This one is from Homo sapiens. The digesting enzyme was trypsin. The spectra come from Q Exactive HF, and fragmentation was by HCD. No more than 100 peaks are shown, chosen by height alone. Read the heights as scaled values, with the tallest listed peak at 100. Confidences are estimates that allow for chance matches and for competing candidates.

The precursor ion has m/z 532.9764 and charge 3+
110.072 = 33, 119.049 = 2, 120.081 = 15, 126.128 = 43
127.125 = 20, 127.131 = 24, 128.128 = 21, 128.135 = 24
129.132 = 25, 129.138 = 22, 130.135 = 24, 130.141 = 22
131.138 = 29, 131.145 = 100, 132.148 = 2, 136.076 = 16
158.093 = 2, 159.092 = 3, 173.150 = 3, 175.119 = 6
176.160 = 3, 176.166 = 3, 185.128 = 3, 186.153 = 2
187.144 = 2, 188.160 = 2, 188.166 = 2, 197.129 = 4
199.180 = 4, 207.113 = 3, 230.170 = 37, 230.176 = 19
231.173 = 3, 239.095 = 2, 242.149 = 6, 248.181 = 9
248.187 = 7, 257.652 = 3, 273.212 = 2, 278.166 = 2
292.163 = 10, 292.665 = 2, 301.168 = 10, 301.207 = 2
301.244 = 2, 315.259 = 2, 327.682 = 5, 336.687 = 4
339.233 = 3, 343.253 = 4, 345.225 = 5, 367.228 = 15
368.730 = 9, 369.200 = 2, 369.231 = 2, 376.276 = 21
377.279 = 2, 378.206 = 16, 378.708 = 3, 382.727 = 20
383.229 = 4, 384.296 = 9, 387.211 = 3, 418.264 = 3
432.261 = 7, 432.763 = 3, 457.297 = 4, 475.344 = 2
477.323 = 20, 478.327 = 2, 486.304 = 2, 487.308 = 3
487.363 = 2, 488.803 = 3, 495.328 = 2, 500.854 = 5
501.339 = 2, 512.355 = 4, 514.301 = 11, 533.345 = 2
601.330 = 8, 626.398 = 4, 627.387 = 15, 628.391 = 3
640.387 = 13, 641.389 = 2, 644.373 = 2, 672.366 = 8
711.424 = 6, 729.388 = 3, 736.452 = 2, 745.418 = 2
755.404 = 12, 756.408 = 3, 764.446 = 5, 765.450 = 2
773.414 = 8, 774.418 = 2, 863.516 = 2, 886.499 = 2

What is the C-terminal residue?
That is lysine (K).

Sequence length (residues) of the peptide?
Residue count: 10.

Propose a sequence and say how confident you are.
(+229.16)-HFSATLAYTK(+229.16)
Conf.: high

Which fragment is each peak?
110.072: H immonium; 120.081: F immonium; 126.128: reporter; 127.125: reporter; 127.131: reporter; 128.128: reporter; 128.135: reporter; 129.132: reporter; 129.138: reporter; 130.135: reporter; 130.141: reporter; 131.138: reporter; 131.145: reporter; 132.148: reporter isotope; 136.076: Y immonium; 185.128: int(LA); 230.170: whole tag; 231.173: whole tag isotope; 257.652: b2++; 292.163: b3-H2O++; 292.665: b3-H2O++ isotope; 301.168: b3++; 327.682: b4-H2O++; 336.687: b4++; 339.233: a1+; 367.228: b1+; 376.276: y1+; 377.279: y1+ isotope; 378.206: b5-H2O++; 378.708: b5-H2O++ isotope; 387.211: b5++; 477.323: y2+; 478.327: y2+ isotope; 486.304: a2+; 514.301: b2+; 601.330: b3+; 640.387: y3+; 641.389: y3+ isotope; 644.373: a4+; 672.366: b4+; 711.424: y4+; 745.418: a5+; 755.404: b5-H2O+; 756.408: b5-H2O+ isotope; 773.414: b5+; 774.418: b5+ isotope; 886.499: b6+

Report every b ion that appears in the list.
b1, b2, b3, b4, b5 and b6.

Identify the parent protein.
Dedicator of cytokinesis protein 1 (DOCK1, Q14185), residues 705 to 714.

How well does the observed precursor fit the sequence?
Since the calculated m/z is 532.9765, the error works out to -0.2 ppm.